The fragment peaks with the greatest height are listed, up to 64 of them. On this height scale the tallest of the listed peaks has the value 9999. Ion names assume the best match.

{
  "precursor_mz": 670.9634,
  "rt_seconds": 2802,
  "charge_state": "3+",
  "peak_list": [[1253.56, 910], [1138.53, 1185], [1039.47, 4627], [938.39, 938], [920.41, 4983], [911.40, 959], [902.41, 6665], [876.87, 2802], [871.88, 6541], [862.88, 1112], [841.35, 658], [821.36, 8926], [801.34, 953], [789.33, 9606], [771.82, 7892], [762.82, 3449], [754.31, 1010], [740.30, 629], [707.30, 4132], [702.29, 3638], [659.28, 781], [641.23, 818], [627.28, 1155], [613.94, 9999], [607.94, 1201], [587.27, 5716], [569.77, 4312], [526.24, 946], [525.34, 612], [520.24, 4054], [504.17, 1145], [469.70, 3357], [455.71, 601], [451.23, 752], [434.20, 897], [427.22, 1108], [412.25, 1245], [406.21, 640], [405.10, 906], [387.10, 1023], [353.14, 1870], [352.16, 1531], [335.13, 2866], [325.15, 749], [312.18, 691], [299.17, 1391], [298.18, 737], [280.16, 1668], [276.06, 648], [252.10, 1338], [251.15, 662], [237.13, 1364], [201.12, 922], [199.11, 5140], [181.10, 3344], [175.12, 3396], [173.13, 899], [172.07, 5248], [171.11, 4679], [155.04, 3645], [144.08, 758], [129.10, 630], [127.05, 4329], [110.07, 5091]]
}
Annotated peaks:
ion	m/z
H immonium	110.07
a2	144.08
b2-NH3	155.04
PT-CO internal	171.11
b2	172.07
TV-CO internal	173.13
y1	175.12
PT-H2O internal	181.10
PT internal	199.11
TV internal	201.12
VH internal	237.13
HL internal	251.15
b3-NH3	252.10
C[+57.0215]D internal	276.06
PTV-H2O internal	280.16
PTV internal	298.18
y2	312.18
b4-H2O	352.16
b4-NH3	353.14
EC[+57.0215]D-H2O internal	387.10
EC[+57.0215]D internal	405.10
PTVE internal	427.22
b5-H2O	451.23
VEC[+57.0215]D internal	504.17
y9++	520.24
y10++	569.77
y5	587.27
y16+++	613.94
y11++	627.28
y12++	707.30
b7-H2O	740.30
y13-H2O++	762.82
y13++	771.82
y7	789.33
y14++	821.36
b16-H2O++	841.35
y15-H2O++	862.88
y15++	871.88
y8	902.41
y16-H2O++	911.40
y16++	920.41
y9	1039.47
y10	1138.53
y11	1253.56
Peptide: GNPTVEC[+57.0215]DVHLSDGSMHR (high, 99%)
Share of listed intensity explained: 82%
Cleavages seen: 13 of 17
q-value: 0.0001
Measured neutral mass: 2009.868 Da

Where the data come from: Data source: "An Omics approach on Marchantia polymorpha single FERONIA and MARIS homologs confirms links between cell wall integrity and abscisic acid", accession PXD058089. The sample analysed here came from Marchantia polymorpha. Sample conditions: run type: fraction series; material: thallus with rhizoids; pooled conditions: Tak-1, Tak-2, Mpfer-1, Mpmri-1; extract: strong cation exchange fractionation; fraction: SCX fraction 7. The sample was digested using trypsin. Acquired on Q Exactive Plus with HCD.